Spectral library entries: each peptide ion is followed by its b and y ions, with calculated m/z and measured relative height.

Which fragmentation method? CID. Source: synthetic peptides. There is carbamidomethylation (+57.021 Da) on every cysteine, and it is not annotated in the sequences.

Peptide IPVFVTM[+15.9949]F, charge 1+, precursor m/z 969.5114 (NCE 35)
310.213	3	b3
313.122	7	y2
414.169	29	y3
457.281	15	b4
513.238	8	y4
556.349	100	b5
657.397	35	b6
660.306	69	y5
759.375	6	y6
804.432	100	b7
856.427	33	y7

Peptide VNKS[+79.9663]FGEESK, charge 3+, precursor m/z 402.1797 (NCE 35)
147.113	2	y1
214.119	8	b2
234.145	17	y2
275.129	2	y5^2
342.214	4	b3
348.664	4	y6^2
486.197	12	b8^2
492.230	8	y4
496.210	35	y8^2
509.212	8	b4
549.251	10	y5
553.232	100	y9^2
696.320	2	y6

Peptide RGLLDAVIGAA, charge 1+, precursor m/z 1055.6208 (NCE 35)
440.298	6	b4
555.325	100	b5
626.362	3	b6
725.430	4	b7
838.515	8	b8
895.536	7	b9
966.573	13	b10

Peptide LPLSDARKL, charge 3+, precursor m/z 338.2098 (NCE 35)
130.602	1	y2^2
132.102	5	y1
211.144	4	b2
244.171	60	y4^2
260.197	3	y2
324.228	4	b3
345.201	2	y6^2
401.743	23	y7^2
416.298	3	y3
441.264	21	b8^2
450.269	100	y8^2
526.287	19	b5
689.394	1	y6